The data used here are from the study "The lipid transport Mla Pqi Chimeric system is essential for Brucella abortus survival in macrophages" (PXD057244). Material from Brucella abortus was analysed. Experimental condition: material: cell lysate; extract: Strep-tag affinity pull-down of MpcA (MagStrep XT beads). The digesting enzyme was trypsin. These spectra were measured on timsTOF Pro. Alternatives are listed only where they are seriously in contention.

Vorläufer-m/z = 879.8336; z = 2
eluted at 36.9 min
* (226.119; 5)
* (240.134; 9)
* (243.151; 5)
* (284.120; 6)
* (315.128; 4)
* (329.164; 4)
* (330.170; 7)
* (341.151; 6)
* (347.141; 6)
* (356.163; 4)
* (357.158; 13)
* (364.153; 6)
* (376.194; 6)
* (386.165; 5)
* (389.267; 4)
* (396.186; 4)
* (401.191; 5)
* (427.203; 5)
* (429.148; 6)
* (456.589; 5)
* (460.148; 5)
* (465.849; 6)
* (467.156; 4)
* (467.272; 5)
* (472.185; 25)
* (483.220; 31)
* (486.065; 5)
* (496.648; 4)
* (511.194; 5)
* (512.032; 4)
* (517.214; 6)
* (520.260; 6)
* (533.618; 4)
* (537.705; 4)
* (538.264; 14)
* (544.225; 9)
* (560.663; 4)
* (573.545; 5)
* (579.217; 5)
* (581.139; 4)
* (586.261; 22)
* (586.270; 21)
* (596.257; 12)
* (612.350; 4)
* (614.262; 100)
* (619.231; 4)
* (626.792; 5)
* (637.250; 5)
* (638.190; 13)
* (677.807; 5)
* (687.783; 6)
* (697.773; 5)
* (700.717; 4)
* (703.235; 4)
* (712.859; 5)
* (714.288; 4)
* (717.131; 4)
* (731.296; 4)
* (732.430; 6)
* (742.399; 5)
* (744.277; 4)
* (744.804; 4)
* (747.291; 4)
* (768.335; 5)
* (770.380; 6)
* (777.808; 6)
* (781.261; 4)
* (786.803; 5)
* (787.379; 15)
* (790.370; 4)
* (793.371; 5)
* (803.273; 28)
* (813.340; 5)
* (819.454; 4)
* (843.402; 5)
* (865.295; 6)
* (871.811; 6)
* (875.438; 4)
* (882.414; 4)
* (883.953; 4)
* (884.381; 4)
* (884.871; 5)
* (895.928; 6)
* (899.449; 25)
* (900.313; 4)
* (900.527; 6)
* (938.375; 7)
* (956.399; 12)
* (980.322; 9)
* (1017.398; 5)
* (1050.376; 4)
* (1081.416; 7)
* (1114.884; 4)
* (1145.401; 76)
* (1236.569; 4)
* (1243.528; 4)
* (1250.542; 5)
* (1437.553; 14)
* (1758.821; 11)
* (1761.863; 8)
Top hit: DAAPAGMPGGMGGM[+15.9949]GGM[+15.9949]DF
Est. probability: 0.60
Other contenders: another sequence or form (prob. 0.40)
Peaks accounted for:
ion	m/z
y8	803.273
y12	1145.401
b6	483.220
b7	614.262
b9	768.335
b11	956.399
y3-CH4SO	364.153
y4-H2O	467.156
y12-CH4SO	1081.416
y16-CH4SO	1437.553
b7-H2O	596.257
a7	586.270
internal PAG	226.119
internal AAP	240.134
internal PAGM	357.158